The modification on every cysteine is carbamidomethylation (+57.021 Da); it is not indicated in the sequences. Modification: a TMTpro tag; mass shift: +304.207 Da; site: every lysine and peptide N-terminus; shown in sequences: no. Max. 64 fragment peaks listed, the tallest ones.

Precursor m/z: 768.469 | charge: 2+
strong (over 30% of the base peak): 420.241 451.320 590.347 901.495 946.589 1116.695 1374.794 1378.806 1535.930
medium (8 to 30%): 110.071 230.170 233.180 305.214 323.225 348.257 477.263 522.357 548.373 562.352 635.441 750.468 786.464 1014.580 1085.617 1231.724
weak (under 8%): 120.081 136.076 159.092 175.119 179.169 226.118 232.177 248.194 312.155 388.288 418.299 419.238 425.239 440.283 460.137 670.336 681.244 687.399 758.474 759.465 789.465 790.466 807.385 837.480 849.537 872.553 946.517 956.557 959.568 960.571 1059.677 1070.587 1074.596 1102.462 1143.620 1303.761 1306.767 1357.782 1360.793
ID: N[Deamidated]GLPVDIAK
Conf.: 99%
Modified residues: deamidation on N1
Bonds covered: 8 of 8
Protein: Coiled-coil and C2 domain-containing protein 1A (Cc2d1a, Q66HA5)
Position in protein: 530-538
Measured neutral mass: 1534.923 Da
Fragment matches:
- y1, 451.320
- y2, 522.357
- y3, 635.441
- y4, 750.468
- y5, 849.537
- y6, 946.589
- y7, 1059.677
- y8, 1116.695
- b1, 420.241
- b2, 477.263
- b3, 590.347
- b4, 687.399
- b5, 786.464
- b6, 901.495
- b7, 1014.580
- b8, 1085.617
- a3, 562.352
- a5, 758.474
- precursor-H2O++, 759.465
- precursor, 1535.930
- internal-PVD, 312.155
- internal-LPVD, 425.239
- tag ion, 305.214

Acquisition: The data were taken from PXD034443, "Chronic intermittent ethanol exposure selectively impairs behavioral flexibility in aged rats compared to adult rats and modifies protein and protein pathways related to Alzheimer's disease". Taxon: Rattus norvegicus. Sample details: material: hippocampus; time: aged (70 weeks old at start); tmt mix: ethanol gavage and water gavage rats; fraction: 1. Proteolytic enzyme: trypsin. MS/MS acquired on Q Exactive HF.